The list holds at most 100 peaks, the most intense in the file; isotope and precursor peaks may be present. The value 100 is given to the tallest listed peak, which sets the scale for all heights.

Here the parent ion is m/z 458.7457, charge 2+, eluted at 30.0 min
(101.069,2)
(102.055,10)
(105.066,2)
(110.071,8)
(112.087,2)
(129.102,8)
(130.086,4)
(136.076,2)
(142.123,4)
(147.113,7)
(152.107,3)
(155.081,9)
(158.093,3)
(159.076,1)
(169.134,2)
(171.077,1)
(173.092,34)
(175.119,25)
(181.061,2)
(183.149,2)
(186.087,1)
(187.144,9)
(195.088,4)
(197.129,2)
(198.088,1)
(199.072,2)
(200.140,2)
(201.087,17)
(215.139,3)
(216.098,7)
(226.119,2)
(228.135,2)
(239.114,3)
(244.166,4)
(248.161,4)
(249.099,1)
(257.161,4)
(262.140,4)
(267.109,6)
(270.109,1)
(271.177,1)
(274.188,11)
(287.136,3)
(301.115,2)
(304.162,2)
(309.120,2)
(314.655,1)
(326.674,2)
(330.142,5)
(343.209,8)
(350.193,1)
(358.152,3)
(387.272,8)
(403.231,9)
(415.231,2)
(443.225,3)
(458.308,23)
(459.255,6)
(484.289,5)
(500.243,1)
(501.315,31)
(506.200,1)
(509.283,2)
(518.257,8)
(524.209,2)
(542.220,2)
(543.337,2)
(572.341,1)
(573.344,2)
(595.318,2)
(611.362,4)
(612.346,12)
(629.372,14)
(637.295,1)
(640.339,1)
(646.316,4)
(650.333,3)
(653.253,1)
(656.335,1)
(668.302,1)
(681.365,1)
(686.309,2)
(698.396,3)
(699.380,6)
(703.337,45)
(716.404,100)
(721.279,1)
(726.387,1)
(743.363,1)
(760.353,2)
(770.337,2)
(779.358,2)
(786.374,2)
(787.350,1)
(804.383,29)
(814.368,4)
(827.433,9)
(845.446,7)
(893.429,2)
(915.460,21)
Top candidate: AESQNIVR (0.99)
Modified residues: none | Formula: C37H65N13O14 | Mass error: -0.6 ppm | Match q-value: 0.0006 | Measured neutral mass: 915.477 Da | Order not shown by the fragments: none
Peak identities:
- y(1) +R, 175.119
- y(2) +V, 274.188
- y(3) +I, 387.272
- y(4) +N, 501.315
- y(5) +Q, 629.372
- y(6) +S, 716.404
- y(7) +E, 845.446
- b(2) +AE, 201.087
- y(1)-17, 158.093
- y(2)-17, 257.161
- y(4)-17, 484.289
- y(5)-17, 612.346
- y(6)-18, 698.396
- y(6)-17, 699.380
- y(6)-17(2+), 350.193
- y(7)-18, 827.433
- b(3)-18, 270.109
- a(2), 173.092
- int(SQ-18), 198.088
- int(NI-28), 200.140
- int(SQ), 216.098
- int(NI), 228.135
- int(SQN), 330.142
- int(SQNI), 443.225
- immonium E, 102.055
- immonium R-17, 112.087

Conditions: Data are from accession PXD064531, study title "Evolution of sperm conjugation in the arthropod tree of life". The sample: organism: Cuerna striata; material: spermatostyles (pooled from several males); extract: SDS-PAGE gel slice, in-gel tryptic digest; fraction: gel slice 3. Enzyme: trypsin. The experiment used Orbitrap Fusion Lumos as its mass spectrometer.